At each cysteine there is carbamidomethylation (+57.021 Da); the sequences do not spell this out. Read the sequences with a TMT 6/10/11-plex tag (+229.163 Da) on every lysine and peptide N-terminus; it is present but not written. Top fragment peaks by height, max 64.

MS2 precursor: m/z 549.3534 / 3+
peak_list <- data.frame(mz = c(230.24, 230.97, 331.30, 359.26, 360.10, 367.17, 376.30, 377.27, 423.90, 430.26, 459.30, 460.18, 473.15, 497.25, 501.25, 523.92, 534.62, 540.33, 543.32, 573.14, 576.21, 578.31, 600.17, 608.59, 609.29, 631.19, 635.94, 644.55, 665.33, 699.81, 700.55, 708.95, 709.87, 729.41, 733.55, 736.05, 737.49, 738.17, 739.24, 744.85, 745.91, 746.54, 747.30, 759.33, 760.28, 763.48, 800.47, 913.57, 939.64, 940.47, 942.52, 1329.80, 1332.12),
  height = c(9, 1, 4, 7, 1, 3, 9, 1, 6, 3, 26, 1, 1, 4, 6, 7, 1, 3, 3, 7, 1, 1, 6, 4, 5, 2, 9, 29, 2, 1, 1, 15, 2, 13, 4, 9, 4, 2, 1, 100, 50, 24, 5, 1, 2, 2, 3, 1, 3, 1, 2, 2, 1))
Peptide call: EAAVEALKK
How sure: near certain
Elemental formula: C66[13C]12H135N14[15N]3O20
Calculated mass: 1645.0383 Da
Precursor error: +0.0 ppm
Protein: NAD(P)H dehydrogenase [quinone] 1 (Nqo1, Q64669)
Residues: 24-32
Taxon: Mus musculus
Peak labels:
- 644.55: y8²⁺
- 459.30: y4²⁺
- 729.41: b5
- 376.30: y1
- 523.92: y5²⁺
- 423.90: y3²⁺
- 501.25: b3
- 331.30: a1
- 733.55: y2
- 800.47: b6
- 543.32: prec-H2O³⁺
- 430.26: b2
- 377.27: y1 M+1
- 913.57: b7

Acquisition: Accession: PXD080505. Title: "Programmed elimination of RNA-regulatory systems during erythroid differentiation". The study's record names Homo sapiens and Mus musculus. Sorted reticulocytes lysed in urea, reduced/alkylated, chloroform-methanol precipitated, Trypsin/LysC digested, TMT labeled, pooled, basic pH reversed-phase fractionated (12 fractions), nanoLC on Accucore C18, Orbitrap Lumos/Ascend with FAIMS in SPS-MS3 mode. The sample: material: sorted blood reticulocytes; method: TMT multiplexed, SPS-MS3 with FAIMS; fraction: BPRP fraction 09. Proteins were proteolysed with trypsin. Peptides were fragmented with CID. Low-resolution MS/MS; allow 0.5 m/z on fragment masses.